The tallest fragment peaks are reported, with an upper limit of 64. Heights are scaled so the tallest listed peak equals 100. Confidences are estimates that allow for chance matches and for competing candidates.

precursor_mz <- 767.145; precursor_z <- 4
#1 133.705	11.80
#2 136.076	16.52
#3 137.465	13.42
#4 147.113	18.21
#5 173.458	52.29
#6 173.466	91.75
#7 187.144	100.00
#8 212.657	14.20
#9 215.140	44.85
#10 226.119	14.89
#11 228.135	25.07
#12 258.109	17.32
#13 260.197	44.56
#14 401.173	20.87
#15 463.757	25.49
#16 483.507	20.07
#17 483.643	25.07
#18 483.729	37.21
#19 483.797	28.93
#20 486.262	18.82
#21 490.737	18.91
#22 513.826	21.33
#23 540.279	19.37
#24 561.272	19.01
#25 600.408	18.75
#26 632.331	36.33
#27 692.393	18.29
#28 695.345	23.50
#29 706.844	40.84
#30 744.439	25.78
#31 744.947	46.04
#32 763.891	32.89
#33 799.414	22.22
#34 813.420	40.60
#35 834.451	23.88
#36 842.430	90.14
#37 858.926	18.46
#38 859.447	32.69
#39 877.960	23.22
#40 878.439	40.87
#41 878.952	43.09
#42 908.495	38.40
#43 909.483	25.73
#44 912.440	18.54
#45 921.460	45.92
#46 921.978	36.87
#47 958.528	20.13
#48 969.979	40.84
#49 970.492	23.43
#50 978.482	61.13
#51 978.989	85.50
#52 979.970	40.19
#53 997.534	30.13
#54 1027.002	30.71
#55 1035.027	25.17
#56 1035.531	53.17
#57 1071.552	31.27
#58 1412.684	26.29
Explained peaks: {"147.11": "y1 +K", "260.20": "y2 +L", "632.33": "y6", "859.45": "y8 +NI", "958.53": "y9 +V", "1412.68": "y13", "706.84": "y13^2+", "842.43": "y16^2+ +SAI", "921.46": "y18^2+ +SA", "978.48": "y19^2+ +N", "1035.03": "y20^2+ +L", "215.14": "b2 +TI", "813.42": "b7", "997.53": "b9 +LA", "486.26": "y4-H2O", "912.44": "y18-H2O^2+", "969.98": "y19-NH3^2+", "908.50": "b8-H2O", "909.48": "b8-NH3", "187.14": "a2", "228.14": "int(NL)", "258.11": "int(QE)", "978.99": "y19^2+ M+1", "1035.53": "y20^2+ M+1"}
Best match: TIQENLNLALNSASAIGC[+58.0055]HVVNIGAEDLK
Match probability: 0.90
Other contenders: n/a
PTMs: carboxymethylation on C18; Formula: C130H217N37O46S; Theoretical neutral mass: 3064.5499 Da; Matched intensity: 51%; Cleavages seen: 12 of 28; Protein's organism: Homo sapiens; Observed mass: 3064.551 Da; Peptide ends: one end was not made by the enzyme

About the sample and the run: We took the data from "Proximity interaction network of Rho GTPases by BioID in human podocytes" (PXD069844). The biological source of the sample is Homo sapiens. Conditions of this sample: material: immortalized podocytes, streptavidin pulldown; treatment: BioID bait Rac1; genotype: wild type. The digest was prepared with trypsin. MS instrument: Orbitrap Fusion.